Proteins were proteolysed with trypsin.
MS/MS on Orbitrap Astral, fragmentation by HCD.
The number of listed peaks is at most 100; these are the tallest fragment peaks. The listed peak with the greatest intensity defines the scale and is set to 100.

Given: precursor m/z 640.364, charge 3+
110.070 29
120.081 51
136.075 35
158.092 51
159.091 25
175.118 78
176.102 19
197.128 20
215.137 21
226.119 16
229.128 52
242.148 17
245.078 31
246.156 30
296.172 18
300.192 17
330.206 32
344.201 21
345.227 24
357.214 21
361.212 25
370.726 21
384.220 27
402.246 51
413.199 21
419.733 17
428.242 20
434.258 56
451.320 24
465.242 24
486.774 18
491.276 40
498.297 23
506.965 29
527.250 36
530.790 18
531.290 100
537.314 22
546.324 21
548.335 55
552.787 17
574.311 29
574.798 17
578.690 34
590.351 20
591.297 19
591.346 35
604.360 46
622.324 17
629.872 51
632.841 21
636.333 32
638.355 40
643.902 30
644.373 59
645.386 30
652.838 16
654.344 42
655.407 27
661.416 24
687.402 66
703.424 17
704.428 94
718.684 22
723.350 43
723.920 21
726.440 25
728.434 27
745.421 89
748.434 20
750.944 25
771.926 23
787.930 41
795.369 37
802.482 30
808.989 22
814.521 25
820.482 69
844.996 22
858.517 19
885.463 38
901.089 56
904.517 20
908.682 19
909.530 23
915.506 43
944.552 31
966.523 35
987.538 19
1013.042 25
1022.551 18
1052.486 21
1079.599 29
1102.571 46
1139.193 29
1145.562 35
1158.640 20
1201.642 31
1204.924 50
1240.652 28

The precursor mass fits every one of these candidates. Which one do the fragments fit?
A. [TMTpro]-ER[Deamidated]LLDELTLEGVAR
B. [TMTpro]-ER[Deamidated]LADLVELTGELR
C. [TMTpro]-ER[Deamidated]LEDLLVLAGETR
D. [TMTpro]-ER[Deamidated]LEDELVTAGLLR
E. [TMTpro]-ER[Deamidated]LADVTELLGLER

Choice A ([TMTpro]-ER[Deamidated]LLDELTLEGVAR).

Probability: 90%
Fragment assignments: 531.29 = y5, 704.43 = b3, 745.42 = y7, 175.12 = y1, 687.40 = b3-NH3, 644.37 = y6, 434.26 = b1, 229.13 = y2-NH3, 158.09 = y1-NH3, 402.25 = y4, 1102.57 = y10, 915.51 = b5-NH3, 787.93 = b11++, 638.36 = b8++, 591.35 = b2, 246.16 = y2, 574.31 = b2-NH3, 345.23 = y3, 344.20 = b3-NH3++, 858.52 = y8, 987.54 = y9, 296.17 = b2++